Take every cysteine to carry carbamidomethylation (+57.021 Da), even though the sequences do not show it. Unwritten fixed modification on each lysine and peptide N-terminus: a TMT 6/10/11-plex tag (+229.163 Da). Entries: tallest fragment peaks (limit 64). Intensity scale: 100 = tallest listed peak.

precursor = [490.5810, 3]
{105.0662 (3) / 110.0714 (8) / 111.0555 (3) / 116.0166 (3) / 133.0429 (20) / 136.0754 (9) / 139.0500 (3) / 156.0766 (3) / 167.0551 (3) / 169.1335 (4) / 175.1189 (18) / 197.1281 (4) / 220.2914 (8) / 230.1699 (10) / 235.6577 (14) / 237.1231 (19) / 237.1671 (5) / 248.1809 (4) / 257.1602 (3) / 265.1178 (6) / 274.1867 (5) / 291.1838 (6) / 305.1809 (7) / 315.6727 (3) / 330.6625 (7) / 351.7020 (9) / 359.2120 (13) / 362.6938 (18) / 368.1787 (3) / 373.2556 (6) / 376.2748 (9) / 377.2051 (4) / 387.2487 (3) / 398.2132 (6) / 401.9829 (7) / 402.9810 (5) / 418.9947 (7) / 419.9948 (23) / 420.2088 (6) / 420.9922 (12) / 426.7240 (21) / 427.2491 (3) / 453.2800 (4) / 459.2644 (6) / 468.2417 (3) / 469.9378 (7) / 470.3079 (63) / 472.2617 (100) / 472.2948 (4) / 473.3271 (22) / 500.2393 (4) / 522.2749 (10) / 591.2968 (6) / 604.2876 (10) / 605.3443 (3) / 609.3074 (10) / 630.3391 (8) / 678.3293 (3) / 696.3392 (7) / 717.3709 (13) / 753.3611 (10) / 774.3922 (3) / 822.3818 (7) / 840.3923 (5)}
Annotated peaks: 133.0429 imm(C(cam)); 136.0754 imm(Y); 175.1189 y1; 230.1699 intact tag; 235.6577 y4^2; 257.1602 y2-17; 274.1867 y2; 315.6727 y5^2; 359.2120 b1; 373.2556 y3; 453.2800 y4-17; 470.3079 y4; 522.2749 b2; 591.2968 b3-18; 609.3074 b3; 630.3391 y5; 678.3293 b4-18; 696.3392 b4; 717.3709 y6; 753.3611 b5; 774.3922 y7; 822.3818 b6-18; 840.3923 b6
Peptide: EYSSGSCPVVR (firm)
Mods: only the fixed ones | Chemical formula: C59[13C]4H101N16[15N]O21S | Monoisotopic mass: 1468.7183 Da | Precursor mass error: +1.9 ppm | Matched intensity: 39% | Bonds covered: 10 of 10 | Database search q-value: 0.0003 | Protein match: Pyrroline-5-carboxylate reductase (proC, A0A6P1ZEE9) | Organism: Oceanidesulfovibrio marinus | Order not shown by the fragments: none

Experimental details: Source species: Oceanidesulfovibrio marinus. The sample: run type: fraction series; strain: CS1; material: cells. The protease used was trypsin. Peptides were fragmented with HCD and the spectra were recorded on Q Exactive Plus.